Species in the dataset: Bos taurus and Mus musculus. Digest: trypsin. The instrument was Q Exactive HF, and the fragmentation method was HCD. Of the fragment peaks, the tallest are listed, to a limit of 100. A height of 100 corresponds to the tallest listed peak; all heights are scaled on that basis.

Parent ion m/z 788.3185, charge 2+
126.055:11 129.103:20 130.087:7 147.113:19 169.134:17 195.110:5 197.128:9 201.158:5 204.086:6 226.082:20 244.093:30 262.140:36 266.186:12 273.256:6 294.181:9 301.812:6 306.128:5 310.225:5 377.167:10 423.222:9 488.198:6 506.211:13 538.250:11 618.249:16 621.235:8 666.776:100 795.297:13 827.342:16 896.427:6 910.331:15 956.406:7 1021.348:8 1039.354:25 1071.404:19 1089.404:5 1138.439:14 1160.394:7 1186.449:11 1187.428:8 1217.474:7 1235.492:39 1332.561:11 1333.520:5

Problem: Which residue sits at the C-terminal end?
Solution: Lysine, symbol K.

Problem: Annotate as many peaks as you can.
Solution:
666.776: y12^2
1235.492: y11
262.140: y2
244.093: b2
129.103: y1-H2O
226.082: b2-H2O
147.113: y1
169.134: internal PV-CO
618.249: y11^2
910.331: y8
1138.439: y10
506.211: y4
795.297: y7
538.250: internal PPVED
377.167: y3
294.181: internal PPV
197.128: internal PV
423.222: internal PPVE
621.235: y5
130.087: y1-NH3
1217.474: y11-H2O
488.198: y4-H2O

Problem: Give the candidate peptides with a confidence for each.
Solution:
- ENPPVEDSSDEDDK: confident, 99%